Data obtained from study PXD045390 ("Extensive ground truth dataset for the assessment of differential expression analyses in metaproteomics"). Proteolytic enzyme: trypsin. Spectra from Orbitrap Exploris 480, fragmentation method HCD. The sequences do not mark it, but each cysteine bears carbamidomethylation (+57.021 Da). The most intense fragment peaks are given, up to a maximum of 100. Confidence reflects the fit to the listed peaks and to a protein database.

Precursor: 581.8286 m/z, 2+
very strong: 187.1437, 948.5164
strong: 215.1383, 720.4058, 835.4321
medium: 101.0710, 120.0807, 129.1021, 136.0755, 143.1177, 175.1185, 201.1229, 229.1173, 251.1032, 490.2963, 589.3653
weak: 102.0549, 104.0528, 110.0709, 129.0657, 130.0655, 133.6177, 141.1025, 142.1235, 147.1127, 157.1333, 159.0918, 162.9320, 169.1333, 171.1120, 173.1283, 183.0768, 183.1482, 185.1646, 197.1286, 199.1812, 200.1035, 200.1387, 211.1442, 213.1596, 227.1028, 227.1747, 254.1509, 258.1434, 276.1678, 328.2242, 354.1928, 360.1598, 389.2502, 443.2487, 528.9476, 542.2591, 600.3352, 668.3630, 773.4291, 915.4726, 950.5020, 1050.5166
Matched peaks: Imm-M 104.0528 | int VT-CO 173.1283 | y1 175.1185 | a2 187.1437 | b2-H2O 197.1286 | int IL-CO 199.1812 | int VT 201.1229 | b2 215.1383 | int IL 227.1747 | int LD 229.1173 | y2 276.1678 | b3 328.2242 | int LDM 360.1598 | y3 389.2502 | b4 443.2487 | y4 490.2963 | y5 589.3653 | y6 720.4058 | y7 835.4321 | y8 948.5164
Candidate: TILDMVTLTR
Estimated confidence: 0.99
Chemical formula: C50H91N13O16S
Calculated mass: 1161.6427 Da
Error: -0.1 ppm
Intensity explained: 76%
Precursor neutral mass: 1161.643 Da
Order not fixed by the main ion series: T1-I2